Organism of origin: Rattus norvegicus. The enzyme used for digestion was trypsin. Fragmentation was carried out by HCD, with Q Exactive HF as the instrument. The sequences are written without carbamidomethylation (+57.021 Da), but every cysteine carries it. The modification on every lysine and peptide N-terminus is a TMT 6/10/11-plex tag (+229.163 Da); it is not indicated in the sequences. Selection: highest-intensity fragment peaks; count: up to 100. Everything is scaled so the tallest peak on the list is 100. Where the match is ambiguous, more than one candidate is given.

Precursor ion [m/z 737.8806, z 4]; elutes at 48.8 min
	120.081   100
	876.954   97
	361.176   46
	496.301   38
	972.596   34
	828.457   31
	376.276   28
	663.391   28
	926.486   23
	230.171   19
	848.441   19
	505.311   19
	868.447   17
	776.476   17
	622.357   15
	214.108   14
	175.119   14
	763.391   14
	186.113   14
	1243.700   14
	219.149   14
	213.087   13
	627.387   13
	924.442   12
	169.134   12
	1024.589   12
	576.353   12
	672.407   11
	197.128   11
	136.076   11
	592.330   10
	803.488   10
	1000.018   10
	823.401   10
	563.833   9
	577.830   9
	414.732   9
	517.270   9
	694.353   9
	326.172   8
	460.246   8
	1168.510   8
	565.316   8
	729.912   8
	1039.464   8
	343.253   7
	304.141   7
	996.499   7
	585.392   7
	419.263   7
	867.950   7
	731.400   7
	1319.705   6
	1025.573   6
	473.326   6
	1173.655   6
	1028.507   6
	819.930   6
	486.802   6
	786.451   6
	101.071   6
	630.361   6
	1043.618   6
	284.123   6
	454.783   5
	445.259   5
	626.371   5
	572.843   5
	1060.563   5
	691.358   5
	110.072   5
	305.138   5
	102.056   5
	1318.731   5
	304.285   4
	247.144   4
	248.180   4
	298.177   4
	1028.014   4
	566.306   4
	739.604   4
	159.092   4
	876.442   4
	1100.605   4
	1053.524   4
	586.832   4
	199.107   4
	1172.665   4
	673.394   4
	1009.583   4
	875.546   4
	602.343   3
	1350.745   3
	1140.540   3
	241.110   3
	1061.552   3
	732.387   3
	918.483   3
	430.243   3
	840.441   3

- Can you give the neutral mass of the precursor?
  Result 2947.493 Da; calc: (m/z − 1.00728) × 4.

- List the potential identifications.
  - SQFFEQGSSDSVAPDLPVPTLSAPSR (very high)

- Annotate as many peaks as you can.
  y1 +R 175.119
y4 +APS 430.243
y5 +S 517.270
y6 +L 630.361
y7 +T 731.400
y8 +P 828.457
y8 2+ 414.732
y10 +PV 1024.589
b2 +SQ 445.259
b3 +F 592.330
b5 +FE 868.447
b6 +Q 996.499
b7 +G 1053.524
b8 +S 1140.540
a5 840.441
internal-APD 284.123
internal-VPT 298.177
internal-PDL 326.172
Q immonium 101.071
E immonium 102.056
F immonium 120.081
intact tag 230.171